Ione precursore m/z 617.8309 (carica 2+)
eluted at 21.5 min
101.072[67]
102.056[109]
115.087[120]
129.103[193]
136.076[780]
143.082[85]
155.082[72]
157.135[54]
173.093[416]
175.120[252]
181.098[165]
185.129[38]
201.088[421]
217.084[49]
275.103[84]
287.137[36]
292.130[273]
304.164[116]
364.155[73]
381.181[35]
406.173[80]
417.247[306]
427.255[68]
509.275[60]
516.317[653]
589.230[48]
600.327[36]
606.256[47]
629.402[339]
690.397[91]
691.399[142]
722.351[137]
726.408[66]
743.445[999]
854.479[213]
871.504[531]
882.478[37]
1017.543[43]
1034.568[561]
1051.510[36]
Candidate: AEYQNIVLER
Match confidence: almost certain
PTMs: none
Cleavages seen: 8 of 9
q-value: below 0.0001
Source protein: short-chain-enoyl-CoA hydratase (DEACI_2589, A0A8S0W3R2)
Protein positions: 2-11
Precursor neutral mass: 1233.647 Da
Residues whose order the peaks leave open: A1-E2
Peak identities:
743.45	y6
136.08	imm. Y
516.32	y4
1034.57	y8
871.50	y7
201.09	b2
173.09	a2
629.40	y5
417.25	y3
292.13	int. YQ
175.12	y1
854.48	y7-NH3
304.16	y2
102.06	imm. E
406.17	int. YQN
364.16	b3
427.26	y7-H2O^2
101.07	imm. Q
509.28	y8-NH3^2
589.23	b5-NH3
606.26	b5
1017.54	y8-NH3
287.14	y2-NH3

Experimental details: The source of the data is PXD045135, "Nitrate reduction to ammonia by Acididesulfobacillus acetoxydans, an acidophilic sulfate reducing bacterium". The sample was taken from Acididesulfobacillus acetoxydans. Conditions of this sample: strain: DSM 29876; material: cells; medium: anoxic basal medium with glycerol and yeast extract; time: mid-exponential phase; treatment: nitrate as electron acceptor (20 mM nitrate). The digestion used trypsin. For these measurements the instrument was Orbitrap Exploris 480 and fragmentation was done by HCD.